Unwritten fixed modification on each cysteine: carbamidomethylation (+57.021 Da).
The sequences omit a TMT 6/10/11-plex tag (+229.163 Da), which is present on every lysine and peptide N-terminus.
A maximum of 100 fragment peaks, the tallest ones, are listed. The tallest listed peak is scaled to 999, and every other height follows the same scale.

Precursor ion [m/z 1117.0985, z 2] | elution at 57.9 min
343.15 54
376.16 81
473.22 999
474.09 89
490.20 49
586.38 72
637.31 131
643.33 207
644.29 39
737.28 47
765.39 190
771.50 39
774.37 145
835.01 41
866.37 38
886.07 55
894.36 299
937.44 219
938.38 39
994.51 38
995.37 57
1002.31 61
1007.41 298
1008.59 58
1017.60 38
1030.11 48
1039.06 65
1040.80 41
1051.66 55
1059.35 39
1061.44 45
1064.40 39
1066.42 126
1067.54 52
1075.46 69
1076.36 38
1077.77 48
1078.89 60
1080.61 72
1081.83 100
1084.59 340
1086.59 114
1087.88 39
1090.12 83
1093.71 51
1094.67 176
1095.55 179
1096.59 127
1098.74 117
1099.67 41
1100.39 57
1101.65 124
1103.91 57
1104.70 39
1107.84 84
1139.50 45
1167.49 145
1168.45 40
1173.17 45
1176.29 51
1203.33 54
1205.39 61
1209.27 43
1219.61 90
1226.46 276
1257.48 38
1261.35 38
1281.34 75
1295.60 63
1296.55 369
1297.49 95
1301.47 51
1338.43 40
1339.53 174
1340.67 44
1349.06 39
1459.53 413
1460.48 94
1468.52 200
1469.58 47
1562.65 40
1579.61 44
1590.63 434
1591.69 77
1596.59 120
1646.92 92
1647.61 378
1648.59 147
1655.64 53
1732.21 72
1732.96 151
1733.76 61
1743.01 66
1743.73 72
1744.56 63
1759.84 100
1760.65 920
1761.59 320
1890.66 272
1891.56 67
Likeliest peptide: IFFQELCEYMGLPK
Probability correct: 99%
Chemical formula: C99[13C]8H163N19[15N]2O26S2
Monoisotopic mass: 2232.1729 Da
Error: +4.3 ppm
Intensity explained: 67%
Bonds covered: 13 of 13
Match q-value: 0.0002
Protein: Pre-mRNA-splicing factor CWC22 homolog (CWC22, Q9HCG8)
Fragment ions:
m/z 343.15: b1
m/z 376.16: y1
m/z 473.22: y2
m/z 474.09: y2 isotope
m/z 490.20: b2
m/z 586.38: y3
m/z 637.31: b3
m/z 643.33: y4
m/z 644.29: y4 isotope
m/z 737.28: a4
m/z 765.39: b4
m/z 774.37: y5
m/z 866.37: a5
m/z 894.36: b5
m/z 937.44: y6
m/z 938.38: y6 isotope
m/z 1007.41: b6
m/z 1008.59: b6 isotope
m/z 1066.42: y7
m/z 1067.54: y7 isotope
m/z 1107.84: precursor-H2O^2+
m/z 1139.50: a7
m/z 1167.49: b7
m/z 1168.45: b7 isotope
m/z 1226.46: y8
m/z 1296.55: b8
m/z 1297.49: b8 isotope
m/z 1339.53: y9
m/z 1340.67: y9 isotope
m/z 1459.53: b9
m/z 1460.48: b9 isotope
m/z 1468.52: y10
m/z 1469.58: y10 isotope
m/z 1562.65: a10
m/z 1579.61: y11-NH3
m/z 1590.63: b10
m/z 1591.69: b10 isotope
m/z 1596.59: y11
m/z 1647.61: b11
m/z 1648.59: b11 isotope
m/z 1760.65: b12
m/z 1761.59: b12 isotope
m/z 1890.66: y13
m/z 1891.56: y13 isotope

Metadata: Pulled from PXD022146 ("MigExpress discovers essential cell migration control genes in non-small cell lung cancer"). This sample is of Homo sapiens origin. Peptides were produced with trypsin as the protease. Note that the data were acquired on Orbitrap Fusion Lumos with CID fragmentation. Low-resolution MS/MS; allow 0.5 m/z on fragment masses.